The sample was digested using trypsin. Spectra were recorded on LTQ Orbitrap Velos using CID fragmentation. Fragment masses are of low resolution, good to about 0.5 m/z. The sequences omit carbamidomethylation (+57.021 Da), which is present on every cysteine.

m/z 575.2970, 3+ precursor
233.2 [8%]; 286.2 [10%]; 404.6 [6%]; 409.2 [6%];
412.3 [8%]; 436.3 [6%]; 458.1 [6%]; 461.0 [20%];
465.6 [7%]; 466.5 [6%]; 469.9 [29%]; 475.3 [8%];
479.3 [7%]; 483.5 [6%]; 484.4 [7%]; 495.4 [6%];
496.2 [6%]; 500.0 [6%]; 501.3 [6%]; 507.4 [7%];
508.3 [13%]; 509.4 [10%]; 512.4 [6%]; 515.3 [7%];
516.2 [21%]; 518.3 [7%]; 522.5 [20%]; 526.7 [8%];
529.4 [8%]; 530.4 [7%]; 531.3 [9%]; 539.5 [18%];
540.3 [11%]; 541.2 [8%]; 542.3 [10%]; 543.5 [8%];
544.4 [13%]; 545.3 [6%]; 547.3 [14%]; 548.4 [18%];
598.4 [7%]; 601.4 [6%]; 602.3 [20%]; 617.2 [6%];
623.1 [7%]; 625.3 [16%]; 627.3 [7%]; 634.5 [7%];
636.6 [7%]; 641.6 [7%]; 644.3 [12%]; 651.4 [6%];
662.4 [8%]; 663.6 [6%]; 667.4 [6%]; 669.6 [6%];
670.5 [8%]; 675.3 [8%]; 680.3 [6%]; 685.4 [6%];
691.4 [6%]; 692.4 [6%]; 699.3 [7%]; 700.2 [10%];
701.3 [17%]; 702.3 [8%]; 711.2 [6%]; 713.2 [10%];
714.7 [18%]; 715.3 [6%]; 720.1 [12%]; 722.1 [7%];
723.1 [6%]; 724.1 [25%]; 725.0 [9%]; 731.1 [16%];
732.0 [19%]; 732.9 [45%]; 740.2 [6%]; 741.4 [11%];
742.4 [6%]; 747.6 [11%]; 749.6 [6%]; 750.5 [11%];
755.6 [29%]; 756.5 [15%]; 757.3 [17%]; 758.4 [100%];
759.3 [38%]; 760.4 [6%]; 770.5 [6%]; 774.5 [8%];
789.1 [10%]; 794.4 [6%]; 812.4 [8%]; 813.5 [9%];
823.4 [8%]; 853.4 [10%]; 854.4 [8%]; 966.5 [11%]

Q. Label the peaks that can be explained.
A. 286.2 [y2 +TR[+10.0083]] | 516.2 [y4 +DD] | 644.3 [y5 +Q] | 701.3 [y6 +G] | 758.4 [y7 +G] | 436.3 [y8^2 +L] | 966.5 [b9] | 662.4 [b13^2] | 720.1 [b14^2 +D] | 547.3 [b5-H2O] | 853.4 [b8 or y8-H2O] | 702.3 [y6 13C] | 759.3 [y7 13C]

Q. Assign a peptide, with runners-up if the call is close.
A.
  AK[+8.0142]PFLSNSLGGQDDTR[+10.0083] [99%]

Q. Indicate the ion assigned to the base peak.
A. The ion y7 accounts for m/z 758.4: the last 7 residues (GGQDDTR), charge 1+.

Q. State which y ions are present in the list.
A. y2, y4, y5, y6, y7 and y8.